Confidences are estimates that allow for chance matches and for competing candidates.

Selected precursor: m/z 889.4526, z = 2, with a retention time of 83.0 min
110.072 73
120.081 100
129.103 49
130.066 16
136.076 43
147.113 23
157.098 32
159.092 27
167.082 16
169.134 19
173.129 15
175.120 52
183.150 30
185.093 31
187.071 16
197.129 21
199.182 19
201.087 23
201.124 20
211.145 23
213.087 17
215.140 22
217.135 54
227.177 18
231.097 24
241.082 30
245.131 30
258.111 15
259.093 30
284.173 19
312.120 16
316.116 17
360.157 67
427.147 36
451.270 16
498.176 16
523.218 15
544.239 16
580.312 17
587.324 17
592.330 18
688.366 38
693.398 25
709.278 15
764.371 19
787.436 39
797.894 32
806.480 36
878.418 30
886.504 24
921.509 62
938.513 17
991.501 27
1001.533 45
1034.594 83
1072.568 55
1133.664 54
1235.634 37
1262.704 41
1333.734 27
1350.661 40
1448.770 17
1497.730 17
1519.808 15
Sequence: EEADAEVLDILELYR
Conf.: fairly confident, 90%
Mods: none | Calculated mass: 1776.8782 Da | Error: +7.0 ppm | Intensity explained: 34% | Backbone bonds with an ion: 12 of 14 | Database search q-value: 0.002 | Measured neutral mass: 1776.891 Da
Peak assignments:
136.076,imm(Y)
175.120,y1
231.097,a2
241.082,b2-H2O
258.111,internal-ADA
259.093,b2
312.120,b3-H2O
316.116,internal-EAD
427.147,b4-H2O
451.270,y3
580.312,y4
693.398,y5
806.480,y6
921.509,y7
1034.594,y8
1133.664,y9
1262.704,y10
1333.734,y11
1448.770,y12
1519.808,y13

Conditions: The peptides result from digestion with trypsin. Peptides were fragmented with HCD.